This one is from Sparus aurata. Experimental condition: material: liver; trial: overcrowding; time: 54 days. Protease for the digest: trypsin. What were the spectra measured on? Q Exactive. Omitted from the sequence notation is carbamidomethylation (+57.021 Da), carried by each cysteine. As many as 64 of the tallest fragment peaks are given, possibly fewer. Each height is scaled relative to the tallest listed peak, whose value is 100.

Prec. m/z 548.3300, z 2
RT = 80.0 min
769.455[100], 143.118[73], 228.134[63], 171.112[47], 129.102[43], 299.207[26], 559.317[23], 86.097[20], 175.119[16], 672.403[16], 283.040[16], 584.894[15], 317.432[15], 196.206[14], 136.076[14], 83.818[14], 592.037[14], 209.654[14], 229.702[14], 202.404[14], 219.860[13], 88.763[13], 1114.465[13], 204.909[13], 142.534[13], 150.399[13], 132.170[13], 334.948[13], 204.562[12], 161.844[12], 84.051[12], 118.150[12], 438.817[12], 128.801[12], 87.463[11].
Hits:
* AVGVPLALAER - 99%
Formula: C49H86N14O14
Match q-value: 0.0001
Protein: Formimidoyltransferase-cyclodeaminase (FTCD, A0A671YZ77)
Protein's organism: Sparus aurata
Neutral mass: 1094.645 Da
Order taken from the database: A1-V2, A7-E10
Ion assignments:
86.10: imm(L/I)
143.12: a2
171.11: b2
175.12: y1
228.13: b3
559.32: y5
672.40: y6
769.46: y7